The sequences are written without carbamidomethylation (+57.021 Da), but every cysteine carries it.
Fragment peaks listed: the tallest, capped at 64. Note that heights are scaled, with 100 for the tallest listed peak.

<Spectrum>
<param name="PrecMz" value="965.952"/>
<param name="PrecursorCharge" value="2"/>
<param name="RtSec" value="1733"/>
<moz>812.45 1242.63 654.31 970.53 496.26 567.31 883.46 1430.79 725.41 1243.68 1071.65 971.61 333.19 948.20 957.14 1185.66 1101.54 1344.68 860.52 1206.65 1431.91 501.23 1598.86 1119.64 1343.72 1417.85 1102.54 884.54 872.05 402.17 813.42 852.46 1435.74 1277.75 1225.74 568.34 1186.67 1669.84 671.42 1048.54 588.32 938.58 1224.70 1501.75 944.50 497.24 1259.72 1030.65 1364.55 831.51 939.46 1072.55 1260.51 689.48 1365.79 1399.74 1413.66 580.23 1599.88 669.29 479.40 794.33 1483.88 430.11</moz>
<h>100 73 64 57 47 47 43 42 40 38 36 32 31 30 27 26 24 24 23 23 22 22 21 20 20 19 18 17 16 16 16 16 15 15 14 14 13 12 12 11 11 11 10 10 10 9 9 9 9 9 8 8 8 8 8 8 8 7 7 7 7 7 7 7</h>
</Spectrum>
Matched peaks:
y3: 333.19
a4: 402.17
b4: 430.11
y4-NH3: 479.40
y4: 496.26
y4 isotope: 497.24
b5: 501.23
y5: 567.31
y5 isotope: 568.34
b6: 588.32
y6: 654.31
b7-H2O: 671.42
b7: 689.48
y7: 725.41
y8-H2O: 794.33
y8: 812.45
y8 isotope: 813.42
y17++: 831.51
b9: 860.52
y9: 883.46
y9 isotope: 884.54
b10-NH3: 944.50
precursor-H2O++: 957.14
y10: 970.53
y10 isotope: 971.61
b11-H2O: 1030.65
b11: 1048.54
y11: 1071.65
y11 isotope: 1072.55
b12-H2O: 1101.54
b12: 1119.64
y12: 1185.66
y12 isotope: 1186.67
b13: 1206.65
y13-H2O: 1224.70
y13: 1242.63
y13 isotope: 1243.68
b14-H2O: 1259.72
b14: 1277.75
y14: 1343.72
b15: 1364.55
y15-NH3: 1413.66
y15: 1430.79
y15 isotope: 1431.91
b16: 1435.74
y16-H2O: 1483.88
y16: 1501.75
b17: 1598.86
b17 isotope: 1599.88
b18: 1669.84
Best hit: AVVCASTGNTSASASAYASR
Match confidence: very strong
Not ruled out: n/a
Molecular formula: C77H127N25O31S; Calculated monoisotopic mass: 1929.8851 Da; Matched intensity: 86%; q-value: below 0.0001; Order not fixed by the main ion series: A1-V3, S19-R20

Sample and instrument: The sample originates from Cutibacterium granulosum DSM 20700. Proteins were proteolysed with trypsin. Measured on Orbitrap Fusion Lumos (CID). Fragment m/z values are accurate only to about 0.5.